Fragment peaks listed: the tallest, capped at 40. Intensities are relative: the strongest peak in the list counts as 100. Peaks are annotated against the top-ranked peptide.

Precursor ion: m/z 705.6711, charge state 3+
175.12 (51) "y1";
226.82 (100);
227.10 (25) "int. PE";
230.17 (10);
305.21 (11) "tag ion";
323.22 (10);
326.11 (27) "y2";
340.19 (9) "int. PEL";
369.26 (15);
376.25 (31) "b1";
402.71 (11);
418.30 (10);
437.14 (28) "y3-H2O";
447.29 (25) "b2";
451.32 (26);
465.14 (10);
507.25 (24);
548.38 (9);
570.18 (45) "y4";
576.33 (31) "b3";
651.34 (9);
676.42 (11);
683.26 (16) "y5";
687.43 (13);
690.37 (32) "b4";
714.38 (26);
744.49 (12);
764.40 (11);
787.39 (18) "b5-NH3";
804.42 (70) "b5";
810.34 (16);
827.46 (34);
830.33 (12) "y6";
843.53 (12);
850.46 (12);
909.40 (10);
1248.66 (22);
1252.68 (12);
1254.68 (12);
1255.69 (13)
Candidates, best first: {"[+304.2071]-AAENNPELAAFIDEC[+47.9847]R": 0.90}
Modified residues: a TMTpro tag on the N-terminus and trioxidation on C15; Molecular formula: C82[13C]7H140N22[15N]2O33S; Calculated mass: 2113.9911 Da; Error: +0.2 ppm; Intensity explained: 49%; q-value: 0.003; Neutral mass: 2113.991 Da; Stretches of unproven order: P6-A10, D13-E14

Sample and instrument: Protease used: trypsin. MS/MS acquired on Orbitrap Fusion Lumos.